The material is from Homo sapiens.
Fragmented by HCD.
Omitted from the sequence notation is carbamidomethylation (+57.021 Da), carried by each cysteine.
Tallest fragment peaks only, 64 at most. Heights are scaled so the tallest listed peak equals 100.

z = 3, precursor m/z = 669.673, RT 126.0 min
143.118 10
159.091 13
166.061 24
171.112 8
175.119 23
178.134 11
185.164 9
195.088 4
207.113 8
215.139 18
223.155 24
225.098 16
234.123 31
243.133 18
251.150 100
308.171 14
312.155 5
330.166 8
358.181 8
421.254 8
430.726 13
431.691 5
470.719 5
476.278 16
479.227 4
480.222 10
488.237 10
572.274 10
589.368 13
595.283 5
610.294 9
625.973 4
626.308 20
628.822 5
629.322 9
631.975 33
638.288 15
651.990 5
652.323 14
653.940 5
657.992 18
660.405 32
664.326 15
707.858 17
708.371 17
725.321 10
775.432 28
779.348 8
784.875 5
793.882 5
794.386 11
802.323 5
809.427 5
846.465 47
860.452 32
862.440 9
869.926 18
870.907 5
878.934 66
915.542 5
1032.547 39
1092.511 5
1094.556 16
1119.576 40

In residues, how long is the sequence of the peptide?
19 amino acid residues.

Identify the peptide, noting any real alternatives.
LHGLGDTGHSWADALSTIR (very high)

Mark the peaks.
{"143.118": "int(GL-28)", "159.091": "W immonium", "171.112": "int(GL)", "175.119": "y1", "195.088": "int(HG)", "215.139": "int(TI)", "223.155": "a2", "225.098": "int(HS)", "251.150": "b2", "308.171": "b3", "421.254": "b4", "476.278": "y4", "479.227": "b10-18(2+)", "488.237": "b10(2+)", "572.274": "b11-18(2+)", "589.368": "y5", "628.822": "y11(2+)", "631.975": "y18(3+)", "660.405": "y6", "707.858": "y13(2+)", "775.432": "y7", "784.875": "y15-18(2+)", "793.882": "y15(2+)", "846.465": "y8", "869.926": "y17-18(2+)", "878.934": "y17(2+)", "1032.547": "y9", "1119.576": "y10"}